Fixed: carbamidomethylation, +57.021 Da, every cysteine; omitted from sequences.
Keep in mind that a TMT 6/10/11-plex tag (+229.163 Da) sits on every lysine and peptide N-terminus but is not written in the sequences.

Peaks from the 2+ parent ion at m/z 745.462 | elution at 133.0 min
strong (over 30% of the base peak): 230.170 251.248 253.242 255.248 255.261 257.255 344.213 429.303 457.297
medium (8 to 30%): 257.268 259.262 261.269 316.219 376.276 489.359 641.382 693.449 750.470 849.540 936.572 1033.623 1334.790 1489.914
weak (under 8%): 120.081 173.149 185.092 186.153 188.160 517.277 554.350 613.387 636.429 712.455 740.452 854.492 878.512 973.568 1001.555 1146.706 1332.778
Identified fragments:
* 344.213 = b1
* 230.170 = whole tag
* 429.303 = a2
* 457.297 = b2
* 1033.623 = y8
* 316.219 = a1
* 376.276 = y1
* 750.470 = y5
* 489.359 = y2
* 641.382 = b4
* 849.540 = y6
* 936.572 = y7
* 1489.914 = p
* 693.449 = y4
* 712.455 = a5
* 636.429 = y3
* 1146.706 = y9
* 973.568 = a8
* 1001.555 = b8
* 613.387 = a4
* 740.452 = b5
* 120.081 = imm. F
* 854.492 = b7
* 554.350 = b3
Proposed peptides:
#1 NLPSVGGFLK (confidence 0.99)
Calculated monoisotopic mass: 1488.9070 Da | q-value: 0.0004 | Protein: Amine oxidase (A0A3Q2DHG4) | Species: Cyprinodon variegatus | Order not fixed by the main ion series: none

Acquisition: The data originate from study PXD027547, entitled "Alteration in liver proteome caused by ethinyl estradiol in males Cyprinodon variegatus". The sample material stems from Cyprinodon variegatus. Conditions of this sample: run type: fraction series; material: liver; sex: male; TMT mix: 5 ethinyl estradiol 100 ng/L pools and 5 solvent control (DMSO) pools; time: 7 days exposure. Peptides were generated by digestion with trypsin. Note that the instrument was LTQ Orbitrap Elite.